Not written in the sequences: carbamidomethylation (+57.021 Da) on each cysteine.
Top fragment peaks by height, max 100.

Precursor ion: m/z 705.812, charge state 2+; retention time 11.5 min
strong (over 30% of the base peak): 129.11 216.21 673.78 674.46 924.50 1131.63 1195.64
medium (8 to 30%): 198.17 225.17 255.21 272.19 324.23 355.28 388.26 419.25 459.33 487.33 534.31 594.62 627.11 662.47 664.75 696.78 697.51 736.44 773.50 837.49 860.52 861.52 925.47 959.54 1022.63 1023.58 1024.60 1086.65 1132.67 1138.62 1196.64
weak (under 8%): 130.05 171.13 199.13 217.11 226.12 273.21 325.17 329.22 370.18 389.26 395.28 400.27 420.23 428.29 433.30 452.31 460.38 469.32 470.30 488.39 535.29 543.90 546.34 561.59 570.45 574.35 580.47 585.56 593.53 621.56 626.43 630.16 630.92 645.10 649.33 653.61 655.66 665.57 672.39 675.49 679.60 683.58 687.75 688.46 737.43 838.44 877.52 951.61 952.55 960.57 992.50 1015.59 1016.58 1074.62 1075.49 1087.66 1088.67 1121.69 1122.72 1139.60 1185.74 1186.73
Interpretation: SKGDVSTSDDM[Oxidation]PR (99%)
Modified residues: oxidation on M11 | Chemical formula: C54H91N17O25S | Theoretical neutral mass: 1409.6093 Da | Source protein: Dense granule protein GRA14 (GRA14, A0A125YK96) | Location: 337-349 | Organism: Toxoplasma gondii | Precursor neutral mass: 1409.609 Da | Residues whose order the peaks leave open: P12-R13
Peak labels: b2-H2O (198.17); b2 (216.21); b3-H2O or y2-NH3 (255.21); y2 (272.19); b4 (388.26); b4 isotope (389.26); y3 or y7++ (419.25); a5 (459.33); b5-H2O (469.32); b5-NH3 (470.30); b5 (487.33); b5 isotope (488.39); y4 (534.31); y4 isotope (535.29); b6 (574.35); y5 (649.33); y12++ (662.47); b7 (675.49); precursor-H2O++ (696.78); y6 (736.44); y6 isotope (737.43); y7 (837.49); y7 isotope (838.44); b9-NH3 (860.52); b9-NH3 isotope (861.52); b9 (877.52); y8 (924.50); y8 isotope (925.47); b10 (992.50); y9 (1023.58); y9 isotope (1024.60); y10 (1138.62); b11 (1139.60); y11 (1195.64); y11 isotope (1196.64)

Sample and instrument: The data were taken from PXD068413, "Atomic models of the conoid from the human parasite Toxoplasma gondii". Sample origin: Toxoplasma gondii. Protease: trypsin. The instrument in this experiment was Orbitrap Eclipse. Fragment tolerance: 0.5 m/z.